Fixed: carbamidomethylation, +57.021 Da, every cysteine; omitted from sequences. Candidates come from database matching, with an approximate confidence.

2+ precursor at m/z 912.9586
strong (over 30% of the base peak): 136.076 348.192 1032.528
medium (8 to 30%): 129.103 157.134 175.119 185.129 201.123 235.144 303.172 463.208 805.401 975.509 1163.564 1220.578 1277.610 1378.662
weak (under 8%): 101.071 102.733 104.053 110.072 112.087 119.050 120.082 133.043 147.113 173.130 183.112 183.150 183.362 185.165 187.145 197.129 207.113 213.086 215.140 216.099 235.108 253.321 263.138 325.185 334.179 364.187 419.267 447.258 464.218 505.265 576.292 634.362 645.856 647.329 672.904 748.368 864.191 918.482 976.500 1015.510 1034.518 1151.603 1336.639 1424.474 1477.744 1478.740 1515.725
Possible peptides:
* LAYVTGGMGGIGTAICQR, probability 99%
Modified residues: only the fixed ones
Chemical formula: C77H129N23O24S2
Precursor mass error: +0.2 ppm
Bond coverage: 15 of 17
Observed mass: 1823.903 Da
Annotation: 136.076 imm(Y) | 348.192 b(3)+ | 1032.528 y(10)+ | 1378.662 y(14)+ | 805.401 y(7)+ | 1277.610 y(13)+ | 185.129 b(2)+ | 175.119 y(1)+ | 235.144 YV-CO internal | 463.208 y(3)+ | 975.509 y(9)+ | 201.123 VT internal | 157.134 a(2)+ | 1220.578 y(12)+ | 1163.564 y(11)+ | 647.329 y(5)+ | 419.267 a(4)+ | 918.482 y(8)+ | 235.108 AY internal | 133.043 imm(C(cam)) | 101.071 imm(Q) | 576.292 y(4)+ | 263.138 YV internal | 364.187 YVT internal | 216.099 TGG internal | 112.087 imm(R-NH3) | 1015.510 y(10)-NH3+ | 183.112 VT-H2O internal | 104.053 imm(M) | 447.258 b(4)+ | 207.113 AY-CO internal | 173.130 VT-CO internal | 748.368 y(6)+

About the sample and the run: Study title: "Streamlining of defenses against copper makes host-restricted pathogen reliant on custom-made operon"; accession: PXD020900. Organism of origin: Bordetella bronchiseptica. Proteins were cut into peptides with trypsin. Data acquired on Q Exactive.